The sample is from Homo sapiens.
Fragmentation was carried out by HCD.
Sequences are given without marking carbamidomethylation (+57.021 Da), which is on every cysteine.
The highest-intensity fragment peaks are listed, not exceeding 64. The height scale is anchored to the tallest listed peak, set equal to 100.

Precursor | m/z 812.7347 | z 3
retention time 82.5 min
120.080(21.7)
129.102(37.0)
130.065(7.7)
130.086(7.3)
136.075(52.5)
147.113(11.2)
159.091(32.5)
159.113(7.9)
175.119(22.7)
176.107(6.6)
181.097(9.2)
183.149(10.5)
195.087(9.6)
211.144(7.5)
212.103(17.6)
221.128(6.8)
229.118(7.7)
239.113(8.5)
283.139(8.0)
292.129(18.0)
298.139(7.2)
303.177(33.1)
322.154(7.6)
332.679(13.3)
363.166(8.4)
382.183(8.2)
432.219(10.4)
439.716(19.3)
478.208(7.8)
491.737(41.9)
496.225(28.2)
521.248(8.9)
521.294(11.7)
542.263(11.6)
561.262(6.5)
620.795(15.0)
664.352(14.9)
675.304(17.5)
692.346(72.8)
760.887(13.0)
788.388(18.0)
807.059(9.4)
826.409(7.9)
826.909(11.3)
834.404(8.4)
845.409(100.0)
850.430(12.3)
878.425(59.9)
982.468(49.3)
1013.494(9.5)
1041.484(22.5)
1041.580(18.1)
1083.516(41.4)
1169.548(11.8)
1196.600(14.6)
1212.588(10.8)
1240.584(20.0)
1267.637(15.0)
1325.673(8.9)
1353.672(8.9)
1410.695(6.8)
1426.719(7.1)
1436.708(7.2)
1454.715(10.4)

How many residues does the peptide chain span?
20 residues long.

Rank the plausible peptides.
[Gln->pyro-Glu]-QNRNPVWYQALTHGLNEEQR (0.99)

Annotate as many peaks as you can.
imm. Y = 136.075, imm. W = 159.091, y1 = 175.119, internal HG = 195.087, internal NP = 212.103, internal TH = 239.113, internal YQ = 292.129, y2 = 303.177, internal YQA = 363.166, b3 = 382.183, y3 = 432.219, b7^2 = 439.716, internal WYQ = 478.208, y8^2 = 491.737, b4 = 496.225, b8^2 = 521.248, y9^2 = 542.263, y4 = 561.262, b10^2 = 620.795, a6 = 664.352, y5 = 675.304, b6 = 692.346, y6 = 788.388, precursor-17^3 = 807.059, y7 = 845.409, a7 = 850.430, b7 = 878.425, y8 = 982.468, a8 = 1013.494, b8 = 1041.484, y9 = 1083.516, b9 = 1169.548, y10 = 1196.600, a10 = 1212.588, b10 = 1240.584, y11 = 1267.637, a11 = 1325.673, b11 = 1353.672, a12 = 1426.719, b12-18 = 1436.708, b12 = 1454.715

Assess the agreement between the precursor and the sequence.
Compared with the calculated m/z (812.7316), the error amounts to +3.8 ppm.